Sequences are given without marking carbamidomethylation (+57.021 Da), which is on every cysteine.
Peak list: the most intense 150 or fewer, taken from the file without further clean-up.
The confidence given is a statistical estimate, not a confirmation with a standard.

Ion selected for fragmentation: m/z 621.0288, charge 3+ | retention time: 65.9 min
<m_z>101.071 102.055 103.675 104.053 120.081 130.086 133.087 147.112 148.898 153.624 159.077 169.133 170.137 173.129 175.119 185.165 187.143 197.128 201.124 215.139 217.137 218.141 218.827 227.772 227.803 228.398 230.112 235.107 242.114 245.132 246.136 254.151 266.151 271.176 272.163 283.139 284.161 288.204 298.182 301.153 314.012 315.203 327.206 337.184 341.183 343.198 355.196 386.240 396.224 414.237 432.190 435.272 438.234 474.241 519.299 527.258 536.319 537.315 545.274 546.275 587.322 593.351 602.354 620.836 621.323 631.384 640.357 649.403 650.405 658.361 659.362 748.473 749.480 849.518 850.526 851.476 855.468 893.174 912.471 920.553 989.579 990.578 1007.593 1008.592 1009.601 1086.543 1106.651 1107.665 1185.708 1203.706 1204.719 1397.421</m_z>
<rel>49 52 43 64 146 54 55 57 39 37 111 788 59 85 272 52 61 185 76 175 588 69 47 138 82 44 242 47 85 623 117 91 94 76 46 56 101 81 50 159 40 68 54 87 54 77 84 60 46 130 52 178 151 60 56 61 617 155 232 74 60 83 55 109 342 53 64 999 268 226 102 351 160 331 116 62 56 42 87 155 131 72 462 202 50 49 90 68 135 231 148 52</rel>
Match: LMITGAAPVSATVLTFLR, 0.99
Modifications: none | Formula: C85H145N21O23S | Calculated monoisotopic mass: 1860.0543 Da | Mass error: +5.5 ppm | Intensity explained: 75% | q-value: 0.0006 | Species: Mus musculus | Precursor neutral mass: 1860.065 Da
Matched peaks: 104.053 is imm M, 120.081 is imm F, 159.077 is internal-TG, 169.133 is internal-PV-28, 170.137 is internal-PV-28 13C, 173.129 is internal-TV-28, 175.119 is y1, 187.143 is internal-IT-28, 197.128 is internal-PV, 201.124 is internal-TV, 215.139 is internal-IT, 217.137 is a2, 218.141 is a2 13C, 230.112 is internal-TGA, 245.132 is b2, 246.136 is b2 13C, 266.151 is internal-PVS-18, 271.176 is y2-17, 284.161 is internal-PVS, 288.204 is y2, 301.153 is internal-TGAA, 343.198 is internal-ITGA, 355.196 is internal-APVS, 435.272 is y3, 519.299 is y4-17, 536.319 is y4, 587.322 is b6, 593.351 is y11-18^2, 602.354 is y11^2, 631.384 is y5-18, 640.357 is b7-18, 649.403 is y5, 650.405 is y5 13C, 658.361 is b7, 659.362 is b7 13C, 748.473 is y6, 749.480 is y6 13C, 849.518 is y7, 850.526 is y7 13C, 920.553 is y8, 989.579 is y9-18, 990.578 is y9-18 13C, 1007.593 is y9, 1008.592 is y9 13C, 1009.601 is y9 13C2, 1106.651 is y10, 1185.708 is y11-18, 1203.706 is y11, 1204.719 is y11 13C

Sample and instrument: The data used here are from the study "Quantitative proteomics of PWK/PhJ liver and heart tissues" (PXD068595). The sample derives from Mus musculus. Sample conditions: strain: PWK/PhJ; material: heart. Cleaved with trypsin. Tandem mass spectra were obtained on Orbitrap Exploris 480 by means of HCD fragmentation.